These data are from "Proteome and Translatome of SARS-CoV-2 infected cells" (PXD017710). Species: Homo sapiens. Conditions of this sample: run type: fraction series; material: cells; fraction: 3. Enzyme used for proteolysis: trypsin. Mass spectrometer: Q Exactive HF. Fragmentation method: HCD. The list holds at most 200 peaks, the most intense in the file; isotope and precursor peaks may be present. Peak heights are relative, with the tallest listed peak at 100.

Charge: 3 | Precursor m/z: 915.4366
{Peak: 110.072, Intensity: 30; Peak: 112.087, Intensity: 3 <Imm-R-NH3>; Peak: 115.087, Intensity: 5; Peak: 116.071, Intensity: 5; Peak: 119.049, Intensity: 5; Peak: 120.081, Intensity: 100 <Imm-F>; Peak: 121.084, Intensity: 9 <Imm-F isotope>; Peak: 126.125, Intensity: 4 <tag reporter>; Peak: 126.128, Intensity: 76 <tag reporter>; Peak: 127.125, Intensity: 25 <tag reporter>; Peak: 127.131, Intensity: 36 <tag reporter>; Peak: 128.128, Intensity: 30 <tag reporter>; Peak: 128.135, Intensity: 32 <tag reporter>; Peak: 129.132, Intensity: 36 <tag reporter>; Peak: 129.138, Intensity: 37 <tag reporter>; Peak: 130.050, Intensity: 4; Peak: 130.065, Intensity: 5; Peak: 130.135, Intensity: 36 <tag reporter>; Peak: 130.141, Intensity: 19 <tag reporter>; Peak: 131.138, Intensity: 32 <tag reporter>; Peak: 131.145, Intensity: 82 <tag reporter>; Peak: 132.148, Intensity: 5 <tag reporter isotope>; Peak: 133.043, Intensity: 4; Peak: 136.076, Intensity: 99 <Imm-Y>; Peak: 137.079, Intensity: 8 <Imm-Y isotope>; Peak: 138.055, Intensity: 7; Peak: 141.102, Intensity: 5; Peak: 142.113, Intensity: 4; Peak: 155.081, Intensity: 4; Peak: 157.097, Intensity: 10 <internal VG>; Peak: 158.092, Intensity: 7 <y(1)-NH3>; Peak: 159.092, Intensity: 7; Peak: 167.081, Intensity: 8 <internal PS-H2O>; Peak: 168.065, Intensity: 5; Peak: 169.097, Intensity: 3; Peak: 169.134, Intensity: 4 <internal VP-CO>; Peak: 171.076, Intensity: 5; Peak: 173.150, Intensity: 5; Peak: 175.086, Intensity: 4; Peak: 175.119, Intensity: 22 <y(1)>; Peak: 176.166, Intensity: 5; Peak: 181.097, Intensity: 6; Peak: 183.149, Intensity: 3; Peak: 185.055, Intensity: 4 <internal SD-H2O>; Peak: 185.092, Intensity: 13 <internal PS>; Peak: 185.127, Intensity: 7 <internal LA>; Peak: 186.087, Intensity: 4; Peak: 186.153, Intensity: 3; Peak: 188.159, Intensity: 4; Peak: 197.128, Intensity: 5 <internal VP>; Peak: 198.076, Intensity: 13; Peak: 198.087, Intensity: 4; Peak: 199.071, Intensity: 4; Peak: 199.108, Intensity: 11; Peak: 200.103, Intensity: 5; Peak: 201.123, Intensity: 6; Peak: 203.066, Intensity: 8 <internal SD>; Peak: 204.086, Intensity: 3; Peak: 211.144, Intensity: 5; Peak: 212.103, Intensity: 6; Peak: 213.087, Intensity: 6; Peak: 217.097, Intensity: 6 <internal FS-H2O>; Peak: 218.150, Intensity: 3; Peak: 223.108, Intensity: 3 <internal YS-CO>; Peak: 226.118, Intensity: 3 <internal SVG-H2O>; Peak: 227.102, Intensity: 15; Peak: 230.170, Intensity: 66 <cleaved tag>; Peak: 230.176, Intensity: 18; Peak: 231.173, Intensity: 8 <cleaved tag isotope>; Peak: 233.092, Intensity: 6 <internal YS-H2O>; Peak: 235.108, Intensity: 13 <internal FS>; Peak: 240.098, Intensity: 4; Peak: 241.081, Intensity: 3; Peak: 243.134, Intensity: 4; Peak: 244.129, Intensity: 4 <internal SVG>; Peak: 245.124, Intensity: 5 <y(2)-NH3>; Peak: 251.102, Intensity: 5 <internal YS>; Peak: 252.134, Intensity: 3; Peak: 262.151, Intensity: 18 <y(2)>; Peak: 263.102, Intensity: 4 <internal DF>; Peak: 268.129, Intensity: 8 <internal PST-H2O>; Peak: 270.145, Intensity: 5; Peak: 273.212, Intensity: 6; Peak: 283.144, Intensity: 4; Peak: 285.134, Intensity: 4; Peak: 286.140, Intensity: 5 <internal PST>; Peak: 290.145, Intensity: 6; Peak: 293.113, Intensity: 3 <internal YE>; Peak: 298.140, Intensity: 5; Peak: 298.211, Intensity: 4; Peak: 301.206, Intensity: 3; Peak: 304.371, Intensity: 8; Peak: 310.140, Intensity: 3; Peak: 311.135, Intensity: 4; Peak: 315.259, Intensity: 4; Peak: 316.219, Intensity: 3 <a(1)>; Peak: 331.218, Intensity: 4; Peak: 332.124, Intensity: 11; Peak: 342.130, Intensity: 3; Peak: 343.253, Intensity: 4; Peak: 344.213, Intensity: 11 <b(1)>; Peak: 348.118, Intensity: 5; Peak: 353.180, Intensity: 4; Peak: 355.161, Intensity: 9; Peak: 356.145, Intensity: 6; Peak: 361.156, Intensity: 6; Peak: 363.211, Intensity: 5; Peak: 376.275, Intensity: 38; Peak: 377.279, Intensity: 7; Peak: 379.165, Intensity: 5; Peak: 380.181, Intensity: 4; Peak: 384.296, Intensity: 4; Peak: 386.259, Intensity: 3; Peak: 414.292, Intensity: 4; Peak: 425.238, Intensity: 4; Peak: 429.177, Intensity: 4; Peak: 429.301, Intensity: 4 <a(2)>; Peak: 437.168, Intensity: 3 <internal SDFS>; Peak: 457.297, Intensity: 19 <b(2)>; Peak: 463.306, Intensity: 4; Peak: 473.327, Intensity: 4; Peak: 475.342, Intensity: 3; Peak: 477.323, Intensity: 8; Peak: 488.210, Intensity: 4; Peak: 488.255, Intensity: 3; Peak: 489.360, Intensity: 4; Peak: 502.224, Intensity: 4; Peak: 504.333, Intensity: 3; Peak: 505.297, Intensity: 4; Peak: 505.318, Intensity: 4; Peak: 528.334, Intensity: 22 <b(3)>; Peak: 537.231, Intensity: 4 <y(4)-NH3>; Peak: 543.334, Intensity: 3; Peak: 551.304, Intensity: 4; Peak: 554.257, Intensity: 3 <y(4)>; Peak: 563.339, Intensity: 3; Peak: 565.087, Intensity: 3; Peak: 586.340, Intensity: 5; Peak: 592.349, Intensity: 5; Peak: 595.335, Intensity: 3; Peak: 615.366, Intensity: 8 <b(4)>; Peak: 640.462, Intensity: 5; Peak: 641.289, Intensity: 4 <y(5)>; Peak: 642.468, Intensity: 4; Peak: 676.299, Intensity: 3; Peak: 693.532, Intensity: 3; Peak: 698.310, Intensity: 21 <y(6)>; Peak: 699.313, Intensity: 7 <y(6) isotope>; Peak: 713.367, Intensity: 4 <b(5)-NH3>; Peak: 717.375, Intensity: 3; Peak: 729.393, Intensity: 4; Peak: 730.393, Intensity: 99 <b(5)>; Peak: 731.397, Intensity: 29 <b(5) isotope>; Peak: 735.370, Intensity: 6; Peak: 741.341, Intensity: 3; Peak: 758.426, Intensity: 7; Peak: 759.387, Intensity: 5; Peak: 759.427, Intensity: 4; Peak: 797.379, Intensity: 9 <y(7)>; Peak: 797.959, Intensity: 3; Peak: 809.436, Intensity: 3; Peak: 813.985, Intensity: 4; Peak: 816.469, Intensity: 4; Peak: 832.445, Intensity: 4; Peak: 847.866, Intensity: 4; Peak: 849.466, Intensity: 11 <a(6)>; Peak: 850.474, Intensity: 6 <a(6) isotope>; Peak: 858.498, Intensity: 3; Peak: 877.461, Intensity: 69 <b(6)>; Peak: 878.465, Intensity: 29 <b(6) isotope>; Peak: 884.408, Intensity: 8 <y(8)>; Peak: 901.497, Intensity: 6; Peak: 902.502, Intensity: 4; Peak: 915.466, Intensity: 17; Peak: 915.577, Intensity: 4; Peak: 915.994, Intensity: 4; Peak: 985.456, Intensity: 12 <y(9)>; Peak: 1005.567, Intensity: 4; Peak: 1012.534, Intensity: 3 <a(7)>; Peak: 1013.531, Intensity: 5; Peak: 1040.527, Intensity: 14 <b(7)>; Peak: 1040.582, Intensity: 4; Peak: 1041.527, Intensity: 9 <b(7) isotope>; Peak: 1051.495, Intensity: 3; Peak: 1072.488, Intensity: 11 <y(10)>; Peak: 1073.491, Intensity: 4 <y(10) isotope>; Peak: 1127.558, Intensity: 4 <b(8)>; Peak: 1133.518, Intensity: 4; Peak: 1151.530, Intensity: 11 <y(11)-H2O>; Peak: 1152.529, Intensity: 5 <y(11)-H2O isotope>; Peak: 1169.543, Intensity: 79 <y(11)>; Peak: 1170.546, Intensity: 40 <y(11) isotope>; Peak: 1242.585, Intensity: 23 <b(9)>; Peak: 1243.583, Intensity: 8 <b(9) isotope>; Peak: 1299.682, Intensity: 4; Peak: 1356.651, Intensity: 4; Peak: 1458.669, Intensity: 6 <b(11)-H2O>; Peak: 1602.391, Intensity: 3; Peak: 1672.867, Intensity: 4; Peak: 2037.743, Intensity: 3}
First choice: [TMT6plex]-NLASDFYSDFSVPSTSVGSYESR
How sure: 99%
Mods: a TMT 6/10/11-plex tag on the N-terminus; Chemical formula: C118[13C]4H179N28[15N]O43; Monoisotopic mass: 2743.2816 Da; Share of listed intensity explained: 70%; Cleavages seen: 19 of 22; Protein match: Kinesin-like protein KIF14 (KIF14, Q15058); Taxon: Homo sapiens